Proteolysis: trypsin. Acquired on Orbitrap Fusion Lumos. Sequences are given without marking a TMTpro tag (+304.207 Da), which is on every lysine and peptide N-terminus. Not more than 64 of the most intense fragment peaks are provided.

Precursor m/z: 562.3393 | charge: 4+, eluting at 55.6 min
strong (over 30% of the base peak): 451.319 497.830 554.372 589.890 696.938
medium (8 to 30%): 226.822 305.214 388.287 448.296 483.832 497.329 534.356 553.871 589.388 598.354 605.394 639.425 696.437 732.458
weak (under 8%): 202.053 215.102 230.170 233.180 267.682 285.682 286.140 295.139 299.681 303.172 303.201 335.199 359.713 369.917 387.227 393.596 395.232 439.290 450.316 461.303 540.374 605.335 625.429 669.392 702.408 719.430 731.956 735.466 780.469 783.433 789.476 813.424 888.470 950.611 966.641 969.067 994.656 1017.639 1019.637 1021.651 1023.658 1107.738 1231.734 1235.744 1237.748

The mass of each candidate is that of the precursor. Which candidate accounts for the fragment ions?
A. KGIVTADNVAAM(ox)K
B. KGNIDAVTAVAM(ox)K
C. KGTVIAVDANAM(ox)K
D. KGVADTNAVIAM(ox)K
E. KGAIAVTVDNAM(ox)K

C, peptide KGTVIAVDANAM(ox)K. Matching b and y ions: 9 for A, 7 for B, 16 for C, 6 for D and 8 for E.

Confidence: near certain
Fragment ions: [(589.890, "b6++"), (554.372, "b5++"), (497.830, "b4++"), (696.938, "b8++"), (451.319, "y1"), (639.425, "b7++"), (598.354, "y2"), (448.296, "b3++"), (534.356, "y2-CH4SO"), (732.458, "b9++"), (605.394, "y3-CH4SO"), (305.214, "whole tag"), (669.392, "y3"), (299.681, "y2++"), (267.682, "y2-CH4SO++"), (303.201, "y3-CH4SO++"), (789.476, "b10++"), (335.199, "y3++"), (286.140, "int AVD"), (439.290, "b3-H2O++"), (215.102, "int VD"), (783.433, "y4"), (780.469, "b10-H2O++"), (1107.738, "b5"), (994.656, "b4")]